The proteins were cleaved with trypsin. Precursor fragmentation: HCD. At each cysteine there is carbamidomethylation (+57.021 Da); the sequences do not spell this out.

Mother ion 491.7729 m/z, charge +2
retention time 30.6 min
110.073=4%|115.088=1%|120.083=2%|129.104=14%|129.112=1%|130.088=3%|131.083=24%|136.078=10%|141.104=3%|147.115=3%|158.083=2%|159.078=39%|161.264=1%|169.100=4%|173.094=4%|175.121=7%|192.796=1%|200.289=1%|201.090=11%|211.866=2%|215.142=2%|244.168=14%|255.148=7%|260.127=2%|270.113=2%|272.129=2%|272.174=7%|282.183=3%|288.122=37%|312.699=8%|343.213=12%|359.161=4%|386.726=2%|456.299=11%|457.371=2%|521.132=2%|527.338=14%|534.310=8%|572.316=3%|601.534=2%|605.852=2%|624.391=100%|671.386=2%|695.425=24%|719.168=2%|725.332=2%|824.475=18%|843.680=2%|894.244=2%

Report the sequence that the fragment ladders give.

Converting the precursor at m/z 491.7729 (2+) to neutral mass gives 981.531 Da.

y ladder as read from the C-terminus, with water plus a proton (19.018) as the base:
y1 175.121: +156.103 = R
y2 272.174: +97.053 = P
y3 343.213: +71.039 = A
y4 456.299: +113.086 = L/I
y5 527.338: +71.039 = A
y6 624.391: +97.053 = P
y7 695.425: +71.034 = A
y8 824.475: +129.050 = E
From the last y ion up to MH+: 158.06 = a gap that could be A + S, or G + T

From a start of one proton (1.007), the b ions read from the N-terminal end:
b2 159.078: +158.071 = a gap that could be A + S, or G + T
b3 288.122: +129.044 = E
b4 359.161: +71.039 = A

Together the steps give {158.071}EAPALAPR, with each open stretch written as its mass. Any L could be I.

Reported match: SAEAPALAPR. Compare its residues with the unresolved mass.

158.071: SA, 158.069 by calculation
Its calculated mass is 981.524 Da, and the precursor gives 981.531.

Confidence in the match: 99%
Peak labels: a2 = 131.083, int(AP-CO) = 141.104, b2 = 159.078, int(AP) = 169.100, int(AE-CO) = 173.094, y1 = 175.121, int(AE) = 201.090, y2-NH3 = 255.148, a3 = 260.127, b3-H2O = 270.113, int(AEA) = 272.129, y2 = 272.174, int(PAL) = 282.183, b3 = 288.122, y6(2+) = 312.699, y3 = 343.213, b4 = 359.161, y4 = 456.299, y5 = 527.338, y6 = 624.391, y7 = 695.425, y8 = 824.475